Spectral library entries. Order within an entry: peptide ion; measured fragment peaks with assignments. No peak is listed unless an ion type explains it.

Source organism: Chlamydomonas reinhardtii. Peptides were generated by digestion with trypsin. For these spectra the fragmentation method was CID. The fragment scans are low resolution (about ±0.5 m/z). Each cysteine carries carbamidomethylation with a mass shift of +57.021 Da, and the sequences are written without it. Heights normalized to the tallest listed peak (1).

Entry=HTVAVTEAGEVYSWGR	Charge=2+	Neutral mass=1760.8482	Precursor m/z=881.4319
Product m/z	RA	assignment
505.29	0.07	y4
508.29	0.08	b5
668.33	0.10	y5
738.43	0.07	b7
767.42	0.08	y6
809.41	0.10	b8
810.48	0.06	b8+i
872.60	1.00	parent-H2O(2+)
953.39	0.17	y8
954.37	0.11	y8+i
995.49	0.06	b10
1024.49	0.19	y9
1025.52	0.12	y9+i
1094.49	0.12	b11
1153.60	0.10	y10
1154.57	0.07	y10+i
1254.59	0.32	y11
1255.58	0.24	y11+i
1257.65	0.06	b12
1258.67	0.06	b12+i
1353.70	0.10	y12
1354.65	0.07	y12+i
1424.73	0.15	y13
1425.73	0.14	y13+i
1523.78	0.18	y14
1524.75	0.15	y14+i
Confidence: firm, 99%